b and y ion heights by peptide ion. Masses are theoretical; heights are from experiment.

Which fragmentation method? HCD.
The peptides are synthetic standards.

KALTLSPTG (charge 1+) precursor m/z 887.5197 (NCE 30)
[
| 274.140 | 41 | y3
| 313.223 | 20 | b3
| 361.172 | 18 | y4
| 414.271 | 18 | b4
| 527.355 | 49 | b5
| 614.387 | 100 | b6
| 812.488 | 10 | b8
]

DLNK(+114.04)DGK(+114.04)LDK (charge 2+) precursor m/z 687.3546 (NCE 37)
[
| 147.113 | 30 | y1
| 229.118 | 30 | b2
| 262.140 | 48 | y2
| 343.161 | 7 | b3
| 375.224 | 41 | y3
| 516.278 | 15 | y7²⁺
| 573.299 | 6 | y8²⁺
| 617.362 | 15 | y4
| 674.383 | 72 | y5
| 789.410 | 100 | y6
| 999.485 | 7 | b7
| 1031.548 | 32 | y7
| 1145.591 | 17 | y8
]

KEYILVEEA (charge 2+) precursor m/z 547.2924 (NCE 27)
[
| 219.098 | 24 | y2
| 258.145 | 7 | b2
| 324.192 | 3 | b5²⁺
| 348.140 | 18 | y3
| 373.726 | 8 | b6²⁺
| 421.208 | 6 | b3
| 438.247 | 7 | b7²⁺
| 447.209 | 8 | y4
| 502.769 | 2 | b8²⁺
| 534.292 | 27 | b4
| 560.293 | 6 | y5
| 647.376 | 67 | b5
| 673.377 | 1 | y6
| 746.445 | 100 | b6
| 875.487 | 98 | b7
| 1004.530 | 24 | b8
]

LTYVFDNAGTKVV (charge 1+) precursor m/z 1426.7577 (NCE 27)
[
| 477.271 | 17 | b4
| 503.319 | 9 | y5
| 688.399 | 38 | y7
| 739.366 | 12 | b6
| 803.426 | 24 | y8
| 853.409 | 10 | b7
| 924.446 | 32 | b8
| 950.494 | 21 | y9
| 1049.563 | 10 | y10
| 1082.515 | 10 | b10
| 1210.610 | 18 | b11
| 1309.679 | 100 | b12
]

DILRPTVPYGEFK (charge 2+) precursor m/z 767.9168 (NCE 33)
[
| 147.113 | 49 | y1
| 229.118 | 12 | b2
| 294.181 | 92 | y2
| 342.202 | 2 | b3
| 398.240 | 2 | b7²⁺
| 423.224 | 4 | y3
| 446.766 | 9 | b8²⁺
| 480.245 | 29 | y4
| 498.303 | 26 | b4
| 519.269 | 3 | y9²⁺
| 556.809 | 4 | b10²⁺
| 597.319 | 4 | y10²⁺
| 621.330 | 2 | b11²⁺
| 643.309 | 5 | y5
| 653.861 | 5 | y11²⁺
| 696.404 | 10 | b6
| 710.403 | 30 | y12²⁺
| 740.361 | 66 | y6
| 795.472 | 89 | b7
| 839.430 | 3 | y7
| 892.525 | 2 | b8
| 1037.530 | 24 | y9
| 1055.588 | 18 | b9
| 1112.610 | 27 | b10
| 1193.631 | 2 | y10
| 1241.652 | 100 | b11
| 1306.715 | 3 | y11
| 1388.721 | 16 | b12
]

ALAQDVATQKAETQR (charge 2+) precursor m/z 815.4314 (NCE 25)
[
| 687.852 | 33 | y12²⁺
| 723.371 | 100 | y13²⁺
| 961.506 | 33 | y8
| 1032.543 | 67 | y9
]

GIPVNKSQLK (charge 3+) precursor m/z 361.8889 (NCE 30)
[
| 147.113 | 59 | y1
| 171.113 | 36 | b2
| 260.197 | 18 | y2
| 305.190 | 56 | b6²⁺
| 359.216 | 33 | y6²⁺
| 388.255 | 9 | y3
| 408.751 | 35 | y7²⁺
| 412.735 | 3 | b8²⁺
| 457.277 | 83 | y8²⁺
| 475.287 | 53 | y4
| 603.382 | 32 | y5
| 717.425 | 100 | y6
| 816.494 | 45 | y7
]

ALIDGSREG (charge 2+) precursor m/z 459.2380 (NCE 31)
[
| 185.128 | 28 | b2
| 361.183 | 2 | y3
| 448.215 | 4 | y4
| 505.237 | 65 | y5
| 620.263 | 100 | y6
| 733.348 | 72 | y7
]

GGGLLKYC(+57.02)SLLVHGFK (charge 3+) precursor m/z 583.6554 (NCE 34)
[
| 115.050 | 16 | b2
| 147.113 | 86 | y1
| 172.072 | 18 | b3
| 176.105 | 24 | y3²⁺
| 244.634 | 19 | y4²⁺
| 285.156 | 29 | b4
| 294.181 | 20 | y2
| 350.711 | 17 | y6²⁺
| 351.203 | 57 | y3
| 398.240 | 17 | b5
| 488.262 | 98 | y4
| 526.335 | 13 | b6
| 587.330 | 92 | y5
| 612.316 | 19 | y10²⁺
| 676.363 | 33 | y11²⁺
| 689.398 | 13 | b7
| 700.414 | 100 | y6
| 728.392 | 12 | b14²⁺
| 732.905 | 34 | y12²⁺
| 813.498 | 28 | y7
| 817.958 | 12 | y14²⁺
| 900.530 | 21 | y8
| 936.461 | 40 | b9
| 1049.545 | 28 | b10
| 1060.561 | 19 | y9
| 1223.624 | 31 | y10
]

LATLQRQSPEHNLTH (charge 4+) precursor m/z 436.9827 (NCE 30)
[
| 156.077 | 72 | y1
| 185.128 | 22 | b2
| 257.124 | 15 | y2
| 286.176 | 2 | b3
| 311.159 | 18 | y5²⁺
| 370.208 | 5 | y3
| 424.206 | 14 | y7²⁺
| 449.557 | 9 | y11³⁺
| 467.723 | 3 | y8²⁺
| 484.251 | 16 | y4
| 487.252 | 19 | y12³⁺
| 520.934 | 100 | y13³⁺
| 544.613 | 72 | y14³⁺
| 609.802 | 5 | y10²⁺
| 621.310 | 16 | y5
| 673.832 | 18 | y11²⁺
| 730.374 | 29 | y12²⁺
| 750.353 | 4 | y6
| 780.898 | 5 | y13²⁺
| 847.406 | 11 | y7
]